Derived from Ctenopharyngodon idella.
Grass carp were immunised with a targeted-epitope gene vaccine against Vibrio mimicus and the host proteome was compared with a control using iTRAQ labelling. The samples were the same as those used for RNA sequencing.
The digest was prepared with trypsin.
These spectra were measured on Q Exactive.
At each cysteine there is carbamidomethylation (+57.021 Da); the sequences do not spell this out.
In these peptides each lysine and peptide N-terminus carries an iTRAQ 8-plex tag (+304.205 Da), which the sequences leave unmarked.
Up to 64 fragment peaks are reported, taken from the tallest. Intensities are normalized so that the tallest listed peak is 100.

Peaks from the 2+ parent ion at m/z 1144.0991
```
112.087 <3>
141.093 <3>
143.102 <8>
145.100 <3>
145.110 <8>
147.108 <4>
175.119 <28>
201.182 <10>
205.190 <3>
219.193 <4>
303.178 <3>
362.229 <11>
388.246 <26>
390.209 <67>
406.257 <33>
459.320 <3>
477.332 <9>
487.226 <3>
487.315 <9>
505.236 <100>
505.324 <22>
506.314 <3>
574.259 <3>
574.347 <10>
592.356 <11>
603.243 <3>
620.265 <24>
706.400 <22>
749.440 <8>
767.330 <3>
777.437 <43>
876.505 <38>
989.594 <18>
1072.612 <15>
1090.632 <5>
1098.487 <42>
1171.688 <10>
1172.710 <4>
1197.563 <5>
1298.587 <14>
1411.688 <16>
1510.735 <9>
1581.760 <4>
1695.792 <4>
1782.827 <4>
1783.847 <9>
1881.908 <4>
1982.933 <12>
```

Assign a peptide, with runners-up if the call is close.
TVSNAVITVPAYFN(+0.98)DSQR
Certainty: confident, 99%

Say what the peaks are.
175.119 is y1 +R, 303.178 is y2 +Q, 390.209 is y3 +S, 505.236 is y4 +D, 620.265 is y5 +N(+0.98), 767.330 is y6 +F, 1098.487 is y9 +PAY, 1197.563 is y10 +V, 1298.587 is y11 +T, 1411.688 is y12 +I, 1510.735 is y13 +V, 1581.760 is y14 +A, 1881.908 is y17 +VSN, 406.257 is b1 +T, 505.324 is b2 +V, 592.356 is b3 +S, 706.400 is b4 +N, 777.437 is b5 +A, 876.505 is b6 +V, 989.594 is b7 +I, 1090.632 is b8 +T, 487.226 is y4-H2O, 603.243 is y5-NH3, 487.315 is b2-H2O, 574.347 is b3-H2O, 1072.612 is b8-H2O, 1171.688 is b9-H2O, 477.332 is a2, 749.440 is a5, 112.087 is Imm-R-NH3

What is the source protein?
Heat shock cognate 71 kDa protein (F4YAX4), residues 138 to 155; it is shared, with other genes numbering 3.

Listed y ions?
y1, y2, y3, y4, y5, y6, y9, y10, y11, y12, y13, y14 and y17.

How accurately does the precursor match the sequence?
Since the calculated m/z is 1144.0972, the error works out to +1.6 ppm.